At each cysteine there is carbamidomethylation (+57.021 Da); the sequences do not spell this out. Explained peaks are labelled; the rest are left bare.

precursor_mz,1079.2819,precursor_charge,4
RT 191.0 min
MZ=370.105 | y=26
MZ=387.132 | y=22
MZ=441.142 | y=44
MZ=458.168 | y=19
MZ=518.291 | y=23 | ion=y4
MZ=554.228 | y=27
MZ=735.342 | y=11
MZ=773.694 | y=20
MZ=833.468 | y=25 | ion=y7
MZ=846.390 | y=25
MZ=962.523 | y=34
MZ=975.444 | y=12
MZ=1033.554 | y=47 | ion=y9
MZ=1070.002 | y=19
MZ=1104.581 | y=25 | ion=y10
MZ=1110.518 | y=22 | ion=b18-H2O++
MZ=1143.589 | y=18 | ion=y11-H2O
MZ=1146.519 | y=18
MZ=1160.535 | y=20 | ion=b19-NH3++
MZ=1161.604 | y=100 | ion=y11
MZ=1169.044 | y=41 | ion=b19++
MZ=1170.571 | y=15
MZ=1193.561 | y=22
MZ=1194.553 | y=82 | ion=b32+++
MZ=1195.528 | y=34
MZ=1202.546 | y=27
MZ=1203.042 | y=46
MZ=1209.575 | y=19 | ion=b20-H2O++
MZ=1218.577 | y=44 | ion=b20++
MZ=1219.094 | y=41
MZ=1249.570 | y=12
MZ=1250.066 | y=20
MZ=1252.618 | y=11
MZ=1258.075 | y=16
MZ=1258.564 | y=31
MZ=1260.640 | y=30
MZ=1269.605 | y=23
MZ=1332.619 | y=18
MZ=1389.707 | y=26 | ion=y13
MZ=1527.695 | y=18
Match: NREELDKYWSQQIEESTTVVTTQSAEVGAAETTLTELR via the M+1 peak (80%)
Neutral mass: 4313.098 Da (M+1 peak)

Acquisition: The biological source of the sample is Homo sapiens. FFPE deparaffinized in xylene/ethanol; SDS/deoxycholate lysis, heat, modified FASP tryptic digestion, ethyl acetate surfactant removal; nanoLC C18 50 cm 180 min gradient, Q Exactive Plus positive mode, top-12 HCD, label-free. Sample details: material: colon mucosal biopsy (sigmoid colon); clinical group: healthy; treatment: RNAlater; time: 0 min before stabilization; method: label-free nanoLC-MS/MS, Q Exactive Plus, positive HCD. Proteolytic enzyme: trypsin. MS2 fragmentation method: HCD.